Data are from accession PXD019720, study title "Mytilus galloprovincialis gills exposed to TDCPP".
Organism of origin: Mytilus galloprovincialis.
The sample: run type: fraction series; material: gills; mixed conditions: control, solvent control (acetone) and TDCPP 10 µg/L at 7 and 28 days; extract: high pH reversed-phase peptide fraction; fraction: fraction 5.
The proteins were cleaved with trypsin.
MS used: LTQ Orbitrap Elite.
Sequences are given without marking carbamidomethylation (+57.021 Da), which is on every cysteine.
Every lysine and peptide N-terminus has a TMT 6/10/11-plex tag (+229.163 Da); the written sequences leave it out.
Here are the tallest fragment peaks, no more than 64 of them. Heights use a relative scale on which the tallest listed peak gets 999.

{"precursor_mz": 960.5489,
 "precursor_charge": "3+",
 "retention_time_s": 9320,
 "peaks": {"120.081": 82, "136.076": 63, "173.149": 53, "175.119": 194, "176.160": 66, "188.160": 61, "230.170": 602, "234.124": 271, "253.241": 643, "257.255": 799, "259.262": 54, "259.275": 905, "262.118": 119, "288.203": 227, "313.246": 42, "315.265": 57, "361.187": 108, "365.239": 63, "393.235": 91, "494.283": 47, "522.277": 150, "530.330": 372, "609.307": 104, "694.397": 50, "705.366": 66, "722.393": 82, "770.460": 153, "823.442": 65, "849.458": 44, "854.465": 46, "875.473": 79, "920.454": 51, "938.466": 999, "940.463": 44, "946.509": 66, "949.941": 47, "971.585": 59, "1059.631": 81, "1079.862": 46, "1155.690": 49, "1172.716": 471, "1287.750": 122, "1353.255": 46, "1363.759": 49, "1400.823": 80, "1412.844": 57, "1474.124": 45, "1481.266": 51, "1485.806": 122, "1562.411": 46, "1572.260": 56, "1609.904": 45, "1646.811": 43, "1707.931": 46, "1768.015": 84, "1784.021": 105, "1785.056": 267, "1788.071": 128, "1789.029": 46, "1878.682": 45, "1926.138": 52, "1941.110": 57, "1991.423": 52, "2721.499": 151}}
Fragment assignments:
* 175.119 = y1 +R
* 288.203 = y2 +I
* 530.330 = y4 +LE
* 1059.631 = y7 +GKD
* 1172.716 = y8 +L
* 1287.750 = y9 +D
* 1400.823 = y10 +L
* 971.585 = y13^2 +PSK
* 393.235 = b1 +Y
* 522.277 = b2 +E
* 609.307 = b3 +S
* 722.393 = b4 +L
* 823.442 = b5 +T
* 938.466 = b6 +D
* 1707.931 = b11
* 854.465 = b11^2
* 1353.255 = b18^2
* 1155.690 = y8-17
* 920.454 = b6-18
* 365.239 = a1
* 494.283 = a2
* 694.397 = a4
* 770.460 = PSKLD internal
* 136.076 = imm Y
* 230.170 = whole tag
Sequences that fit:
* YESLTDPSKLDLGKDLEIR (very high)
Modifications: only the fixed ones; Monoisotopic mass: 2878.6260 Da; Share of listed intensity explained: 46%; Residues the ladder does not order: P7-K9, G13-D15, L16-E17